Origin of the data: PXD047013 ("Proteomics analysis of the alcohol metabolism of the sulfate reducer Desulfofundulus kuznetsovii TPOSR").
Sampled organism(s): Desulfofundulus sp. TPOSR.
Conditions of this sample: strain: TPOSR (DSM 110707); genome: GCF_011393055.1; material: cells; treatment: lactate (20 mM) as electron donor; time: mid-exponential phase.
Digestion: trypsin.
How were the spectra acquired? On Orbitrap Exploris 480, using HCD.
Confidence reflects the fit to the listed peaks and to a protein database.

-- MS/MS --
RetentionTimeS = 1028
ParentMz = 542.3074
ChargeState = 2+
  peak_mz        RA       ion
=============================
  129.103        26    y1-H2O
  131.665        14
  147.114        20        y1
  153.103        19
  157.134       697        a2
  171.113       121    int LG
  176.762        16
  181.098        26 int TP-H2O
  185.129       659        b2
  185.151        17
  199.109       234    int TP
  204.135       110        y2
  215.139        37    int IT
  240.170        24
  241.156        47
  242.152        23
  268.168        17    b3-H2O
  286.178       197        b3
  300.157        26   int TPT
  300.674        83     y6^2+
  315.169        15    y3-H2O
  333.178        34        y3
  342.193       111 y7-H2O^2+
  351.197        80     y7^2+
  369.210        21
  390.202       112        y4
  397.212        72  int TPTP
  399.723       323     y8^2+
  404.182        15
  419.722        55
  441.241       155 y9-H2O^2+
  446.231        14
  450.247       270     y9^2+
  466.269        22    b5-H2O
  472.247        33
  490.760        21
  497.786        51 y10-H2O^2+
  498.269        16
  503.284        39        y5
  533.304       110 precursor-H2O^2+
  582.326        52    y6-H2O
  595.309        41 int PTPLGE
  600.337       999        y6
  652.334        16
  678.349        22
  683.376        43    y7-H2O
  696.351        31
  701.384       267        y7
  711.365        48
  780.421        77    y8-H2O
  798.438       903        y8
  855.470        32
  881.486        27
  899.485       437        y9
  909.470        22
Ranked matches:
- AITPTPLGEGK, 0.99
Elemental formula: C48H82N12O16 | Precursor error: +2.8 ppm | Explained intensity: 92% | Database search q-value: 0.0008 | Observed mass: 1082.600 Da | Cleavage: one end was not made by the enzyme